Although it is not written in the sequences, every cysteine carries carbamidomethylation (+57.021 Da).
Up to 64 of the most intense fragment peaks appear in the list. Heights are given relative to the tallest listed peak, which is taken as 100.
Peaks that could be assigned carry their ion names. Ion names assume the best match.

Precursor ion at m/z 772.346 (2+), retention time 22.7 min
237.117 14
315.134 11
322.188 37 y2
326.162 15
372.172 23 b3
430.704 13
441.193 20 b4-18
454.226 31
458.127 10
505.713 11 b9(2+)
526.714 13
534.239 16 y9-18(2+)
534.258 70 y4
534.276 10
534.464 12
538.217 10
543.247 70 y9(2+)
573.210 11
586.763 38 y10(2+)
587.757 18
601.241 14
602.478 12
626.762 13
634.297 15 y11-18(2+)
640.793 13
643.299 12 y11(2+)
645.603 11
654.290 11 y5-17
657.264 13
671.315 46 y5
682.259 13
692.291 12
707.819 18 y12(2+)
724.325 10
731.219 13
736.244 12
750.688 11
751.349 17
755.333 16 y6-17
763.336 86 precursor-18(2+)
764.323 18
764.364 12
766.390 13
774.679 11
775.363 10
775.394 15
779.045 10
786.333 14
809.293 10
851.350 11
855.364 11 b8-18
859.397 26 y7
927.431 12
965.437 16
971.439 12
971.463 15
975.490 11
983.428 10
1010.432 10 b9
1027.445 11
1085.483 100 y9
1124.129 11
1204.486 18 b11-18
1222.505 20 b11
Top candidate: EELSPESTHPDFR
Probability correct: 99%
Mods: none; Calculated mass: 1542.6951 Da; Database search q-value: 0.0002; Measured neutral mass: 1542.677 Da

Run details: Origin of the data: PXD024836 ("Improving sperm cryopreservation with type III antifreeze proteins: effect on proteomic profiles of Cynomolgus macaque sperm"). Experimental condition: organism: Macaca fascicularis; material: sperm. Proteins were digested with trypsin. Instrument for these spectra: timsTOF Pro.